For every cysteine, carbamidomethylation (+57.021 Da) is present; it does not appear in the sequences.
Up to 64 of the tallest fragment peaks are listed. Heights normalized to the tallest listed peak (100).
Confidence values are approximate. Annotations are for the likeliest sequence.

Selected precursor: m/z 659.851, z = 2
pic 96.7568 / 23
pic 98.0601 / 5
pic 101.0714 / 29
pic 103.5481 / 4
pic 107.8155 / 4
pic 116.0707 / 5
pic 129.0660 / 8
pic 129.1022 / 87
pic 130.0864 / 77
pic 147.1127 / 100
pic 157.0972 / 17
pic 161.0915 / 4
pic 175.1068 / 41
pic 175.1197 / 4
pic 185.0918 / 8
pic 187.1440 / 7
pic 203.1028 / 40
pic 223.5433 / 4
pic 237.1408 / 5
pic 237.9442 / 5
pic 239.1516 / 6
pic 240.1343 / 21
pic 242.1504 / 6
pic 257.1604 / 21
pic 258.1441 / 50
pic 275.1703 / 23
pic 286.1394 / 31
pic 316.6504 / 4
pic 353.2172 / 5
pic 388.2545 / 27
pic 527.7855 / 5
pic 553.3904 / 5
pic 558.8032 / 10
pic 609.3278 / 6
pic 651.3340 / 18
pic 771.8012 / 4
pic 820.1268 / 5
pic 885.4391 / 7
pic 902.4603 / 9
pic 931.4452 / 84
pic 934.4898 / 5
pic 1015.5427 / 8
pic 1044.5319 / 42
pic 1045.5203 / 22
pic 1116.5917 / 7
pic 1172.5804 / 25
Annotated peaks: 147.1127 (y1 +K), 275.1703 (y2 +Q), 388.2545 (y3 +I), 902.4603 (y7), 1015.5427 (y8 +I), 1116.5917 (y9 +T), 558.8032 (y9^2), 609.3278 (y10^2 +T), 203.1028 (b2 +TT), 931.4452 (b8), 1044.5319 (b9 +I), 1172.5804 (b10 +Q), 129.1022 (y1-18), 130.0864 (y1-17), 257.1604 (y2-18), 258.1441 (y2-17), 885.4391 (y7-17), 185.0918 (b2-18), 286.1394 (b3-18), 175.1068 (a2), 651.3340 (precursor-17^2), 242.1504 (int. IQ), 101.0714 (imm. Q)
Candidate: TTTINREDIQK
Chance of being right: 0.99
Calculated mass: 1317.6888 Da
Intensity explained: 81%
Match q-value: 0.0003
Measured neutral mass: 1317.687 Da
Order taken from the database: N5-D8

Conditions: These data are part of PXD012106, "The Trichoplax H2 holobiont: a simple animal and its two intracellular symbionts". Taxonomy: Trichoplax sp. H2. Conditions of this sample: material: whole animals. Digestion: trypsin. Instrument = Q Exactive; fragmentation = HCD.